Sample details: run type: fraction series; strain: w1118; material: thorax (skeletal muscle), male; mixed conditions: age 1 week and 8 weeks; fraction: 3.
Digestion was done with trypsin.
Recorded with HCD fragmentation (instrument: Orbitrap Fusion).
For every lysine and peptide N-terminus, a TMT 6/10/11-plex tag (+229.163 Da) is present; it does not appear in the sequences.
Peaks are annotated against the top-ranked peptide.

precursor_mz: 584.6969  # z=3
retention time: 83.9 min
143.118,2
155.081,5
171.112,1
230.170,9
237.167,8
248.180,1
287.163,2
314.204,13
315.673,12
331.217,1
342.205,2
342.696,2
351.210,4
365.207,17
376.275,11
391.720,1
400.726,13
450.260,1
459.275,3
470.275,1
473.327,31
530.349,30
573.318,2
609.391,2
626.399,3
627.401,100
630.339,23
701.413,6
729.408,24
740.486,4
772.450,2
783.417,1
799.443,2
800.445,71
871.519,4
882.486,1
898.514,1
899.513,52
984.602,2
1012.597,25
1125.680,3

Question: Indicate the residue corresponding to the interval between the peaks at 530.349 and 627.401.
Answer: That is a gap of 97.052, so it matches proline (P) (residue mass 97.053).

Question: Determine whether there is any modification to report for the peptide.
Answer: Nope.

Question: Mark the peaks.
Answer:
  143.12 int(VA-CO)
  155.08 int(PG)
  171.11 int(VA)
  230.17 whole tag
  237.17 y2++
  314.20 y4++
  331.22 b1+
  376.28 y1+
  459.28 b2+
  473.33 y2+
  530.35 y3+
  573.32 b3+
  609.39 y4-H2O+
  627.40 y4+
  630.34 b4+
  701.41 a5+
  729.41 b5+
  740.49 y5+
  772.45 a6+
  783.42 b6-NH3+
  800.45 b6+
  871.52 a7+
  882.49 b7-NH3+
  899.51 b7+
  984.60 a8+
  1012.60 b8+
  1125.68 b9+

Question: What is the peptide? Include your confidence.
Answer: TQNGVAVLIPGPK [very high, 99%]

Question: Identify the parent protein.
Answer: Receptor mediated endocytosis 8, isoform A (Rme-8, A1Z7S0), residues 1062 to 1074 (shared; other genes: 1).